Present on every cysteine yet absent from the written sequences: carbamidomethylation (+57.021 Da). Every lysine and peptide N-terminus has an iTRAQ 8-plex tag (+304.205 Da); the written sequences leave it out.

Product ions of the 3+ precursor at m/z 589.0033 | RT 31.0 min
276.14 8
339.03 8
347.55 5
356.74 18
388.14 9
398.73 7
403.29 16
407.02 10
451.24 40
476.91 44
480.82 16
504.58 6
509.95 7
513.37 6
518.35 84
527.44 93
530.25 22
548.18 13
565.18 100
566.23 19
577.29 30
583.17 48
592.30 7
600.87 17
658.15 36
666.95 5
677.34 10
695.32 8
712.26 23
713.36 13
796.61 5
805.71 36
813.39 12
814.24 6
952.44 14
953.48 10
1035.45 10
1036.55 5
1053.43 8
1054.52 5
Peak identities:
y2 565.18
b6 2+ 527.44
b6-H2O 2+ 518.35
precursor-H2O 3+ 583.17
b5 2+ 476.91
y1 451.24
b8 2+ 658.15
y3 712.26
b2 530.25
y2 13C 566.23
y3 2+ 356.74
b7 2+ 600.87
y5 2+ 480.82
b4 2+ 403.29
b5 952.44
y3 13C 713.36
y2-NH3 548.18
y4 813.39
y4 2+ 407.02
b3 677.34
b5 13C 953.48
b6-H2O 1035.45
y3-NH3 695.32
b6 1053.43
b2-NH3 513.37
y4 13C 814.24
b6 13C 1054.52
b6-H2O 13C 1036.55
Best match: PQFQFTFNK (0.99)
Modifications: only the fixed ones
Formula: C70[13C]14H125N19[15N]2O20
Theoretical neutral mass: 1763.9820 Da
Precursor error: +3.4 ppm
Share of listed intensity explained: 84%
Backbone bonds with an ion: 7 of 8
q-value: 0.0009
Protein match: Carboxypeptidase Y inhibitor (TFS1, P14306)
Location: 61-69
Species: Saccharomyces cerevisiae
Order not shown by the fragments: P1-Q2

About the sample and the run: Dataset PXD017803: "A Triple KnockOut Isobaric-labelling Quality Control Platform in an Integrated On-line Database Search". The biological material was derived from Saccharomyces cerevisiae. The study presents a quality control platform for isobaric-tag (TMTpro) quantification built on a Triple Knock-Out yeast digest standard, in which knockout channels reveal ratio compression from ion interference. Labelled standard digests are acquired with different acquisition methods to compare interference and instrument performance. Yeast digests labelled with TMTpro following the SL-TMT protocol; analysed on Orbitrap Fusion/Fusion Lumos by real-time search SPS-MS3 or high-resolution MS2. Digestion enzyme: trypsin. The experiment used CID for fragmentation. Expect fragment mass errors of up to 0.5 m/z.